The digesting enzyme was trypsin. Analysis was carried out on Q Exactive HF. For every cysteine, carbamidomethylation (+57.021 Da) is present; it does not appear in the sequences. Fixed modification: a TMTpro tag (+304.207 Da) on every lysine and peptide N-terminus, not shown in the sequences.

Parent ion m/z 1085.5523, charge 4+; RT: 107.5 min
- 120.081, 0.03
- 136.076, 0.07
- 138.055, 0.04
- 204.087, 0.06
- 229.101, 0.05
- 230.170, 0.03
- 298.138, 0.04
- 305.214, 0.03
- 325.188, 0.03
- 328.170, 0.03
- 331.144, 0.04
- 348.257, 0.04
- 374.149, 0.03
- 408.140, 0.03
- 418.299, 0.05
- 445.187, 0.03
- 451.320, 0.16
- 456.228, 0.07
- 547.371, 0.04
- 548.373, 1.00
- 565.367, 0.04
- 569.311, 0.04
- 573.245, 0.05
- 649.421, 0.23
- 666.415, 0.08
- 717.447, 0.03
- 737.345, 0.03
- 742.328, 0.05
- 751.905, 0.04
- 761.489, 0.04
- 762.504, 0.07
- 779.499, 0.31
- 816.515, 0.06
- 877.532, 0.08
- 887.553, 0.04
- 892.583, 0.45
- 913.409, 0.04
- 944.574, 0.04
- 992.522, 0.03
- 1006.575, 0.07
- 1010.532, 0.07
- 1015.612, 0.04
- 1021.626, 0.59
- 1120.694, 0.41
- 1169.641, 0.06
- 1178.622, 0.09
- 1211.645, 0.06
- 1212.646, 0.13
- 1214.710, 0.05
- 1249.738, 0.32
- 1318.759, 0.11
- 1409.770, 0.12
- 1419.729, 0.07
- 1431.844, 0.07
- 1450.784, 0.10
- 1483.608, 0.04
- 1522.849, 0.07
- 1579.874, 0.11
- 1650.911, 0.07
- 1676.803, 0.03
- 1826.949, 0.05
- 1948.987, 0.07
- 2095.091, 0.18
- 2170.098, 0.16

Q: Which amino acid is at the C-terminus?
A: Lysine, written K.

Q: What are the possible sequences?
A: LFTLIEVECLGACVNAPMVQINDDYYEDLTPK
Chance of being right: 99%
Not ruled out: n/a

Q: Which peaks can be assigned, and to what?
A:
| m/z | ion |
|---|---|
| 120.08 | Imm-F |
| 136.08 | Imm-Y |
| 229.10 | int. PM |
| 305.21 | whole tag |
| 328.17 | int. PMV |
| 331.14 | int. CLG |
| 374.15 | int. CVN |
| 408.14 | int. YED |
| 418.30 | b1 |
| 445.19 | int. ACVN |
| 451.32 | y1 |
| 456.23 | int. PMVQ |
| 548.37 | y2 |
| 565.37 | b2 |
| 569.31 | int. PMVQI |
| 649.42 | y3 |
| 666.42 | b3 |
| 761.49 | b4-18 |
| 762.50 | y4 |
| 779.50 | b4 |
| 877.53 | y5 |
| 892.58 | b5 |
| 1006.58 | y6 |
| 1021.63 | b6 |
| 1120.69 | b7 |
| 1169.64 | y7 |
| 1249.74 | b8 |
| 1409.77 | b9 |
| 1522.85 | b10 |
| 1579.87 | b11 |
| 1650.91 | b12 |
| 1676.80 | y11 |
| 2095.09 | b16 |
| 2170.10 | p^2 |

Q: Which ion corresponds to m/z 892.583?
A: The signal at m/z 892.583 is annotated b5: the first 5 residues (LFTLI), charge 1+.